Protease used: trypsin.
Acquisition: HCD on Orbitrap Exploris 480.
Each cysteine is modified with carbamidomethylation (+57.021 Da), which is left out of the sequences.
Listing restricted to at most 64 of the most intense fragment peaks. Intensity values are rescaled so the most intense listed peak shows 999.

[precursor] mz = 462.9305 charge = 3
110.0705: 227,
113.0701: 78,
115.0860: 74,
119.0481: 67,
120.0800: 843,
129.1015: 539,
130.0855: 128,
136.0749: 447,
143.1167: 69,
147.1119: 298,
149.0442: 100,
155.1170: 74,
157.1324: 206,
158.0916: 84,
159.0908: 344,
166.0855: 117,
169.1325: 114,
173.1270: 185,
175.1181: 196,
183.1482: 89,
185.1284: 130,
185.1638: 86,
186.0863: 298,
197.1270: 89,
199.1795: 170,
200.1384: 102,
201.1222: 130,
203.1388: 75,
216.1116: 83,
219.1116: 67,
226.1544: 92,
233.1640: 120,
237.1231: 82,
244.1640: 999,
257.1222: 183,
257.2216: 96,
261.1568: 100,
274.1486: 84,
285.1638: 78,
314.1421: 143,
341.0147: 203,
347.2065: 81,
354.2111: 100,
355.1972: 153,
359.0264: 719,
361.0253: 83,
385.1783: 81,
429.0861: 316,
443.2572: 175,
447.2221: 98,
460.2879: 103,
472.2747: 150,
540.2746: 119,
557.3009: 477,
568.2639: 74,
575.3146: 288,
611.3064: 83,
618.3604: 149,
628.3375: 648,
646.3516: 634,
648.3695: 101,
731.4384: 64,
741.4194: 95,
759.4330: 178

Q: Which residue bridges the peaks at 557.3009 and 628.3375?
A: The residue mass of alanine (A) is 71.0371, which matches the gap of 71.0366.

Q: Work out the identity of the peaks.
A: 147.1119 = y1+ +K, 244.1640 = y2+ +P, 443.2572 = y4+ +AQ, 557.3009 = y5+ +N, 628.3375 = y6+ +A, 741.4194 = y7+ +L, 200.1384 = b2+ +KA, 347.2065 = b3+ +F, 460.2879 = b4+ +L, 575.3146 = b5+ +D, 646.3516 = b6+ +A, 759.4330 = b7+ +L, 129.1015 = y1-H2O+, 130.0855 = y1-NH3+, 226.1544 = y2-H2O+, 354.2111 = y3-H2O+, 355.1972 = y3-NH3+, 540.2746 = y5-NH3+, 611.3064 = y6-NH3+, 618.3604 = a6+, 731.4384 = a7+, 157.1324 = internal-AL-CO, 158.0916 = internal-AN-CO, 185.1284 = internal-AL, 186.0863 = internal-AN, 219.1116 = internal-AF, 233.1640 = internal-FL-CO, 257.1222 = internal-ANA, 261.1568 = internal-FL, 314.1421 = internal-NAQ, 385.1783 = internal-ANAQ, 447.2221 = internal-AFLD, 120.0800 = imm(F)

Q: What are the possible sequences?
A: KAFLDALANAQPK (99%)

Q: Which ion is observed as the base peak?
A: The peak at m/z 244.1640 is y2+: the last 2 residues (PK), charge 1+.